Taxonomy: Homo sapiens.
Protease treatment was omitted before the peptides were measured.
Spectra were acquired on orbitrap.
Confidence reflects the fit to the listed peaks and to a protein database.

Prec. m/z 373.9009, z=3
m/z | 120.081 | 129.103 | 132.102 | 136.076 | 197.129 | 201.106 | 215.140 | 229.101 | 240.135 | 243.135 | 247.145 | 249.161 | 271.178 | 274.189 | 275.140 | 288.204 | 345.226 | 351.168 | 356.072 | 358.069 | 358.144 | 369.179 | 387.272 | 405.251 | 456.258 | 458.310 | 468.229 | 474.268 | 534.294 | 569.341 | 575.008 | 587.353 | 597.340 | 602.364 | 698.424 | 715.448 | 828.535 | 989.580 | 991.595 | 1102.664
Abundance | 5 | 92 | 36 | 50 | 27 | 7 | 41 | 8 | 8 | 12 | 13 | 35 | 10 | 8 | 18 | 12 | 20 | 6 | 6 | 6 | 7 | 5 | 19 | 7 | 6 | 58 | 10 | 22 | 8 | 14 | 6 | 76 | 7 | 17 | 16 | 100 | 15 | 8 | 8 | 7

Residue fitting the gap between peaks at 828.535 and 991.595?
The peaks are 163.060 apart, matching tyrosine (Y) with residue mass 163.063.

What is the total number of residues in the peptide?
Number of residues: 9.

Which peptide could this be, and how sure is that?
KYIKEAVRL
Assignment confidence: 0.99
Alternatives: none

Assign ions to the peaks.
132.102 y1
136.076 Imm-Y
271.178 y2-NH3
275.140 b2-NH3
288.204 y2
387.272 y3
405.251 b3
456.258 internal EAVR
458.310 y4
534.294 internal YIKE
569.341 y5-H2O
587.353 y5
698.424 y6-NH3
715.448 y6
828.535 y7
991.595 y8

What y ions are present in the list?
y1, y2, y3, y4, y5, y6, y7 and y8.

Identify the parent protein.
FERM domain-containing protein 6 (FRMD6, Q96NE9), residues 218 to 226.

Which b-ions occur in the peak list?
b3.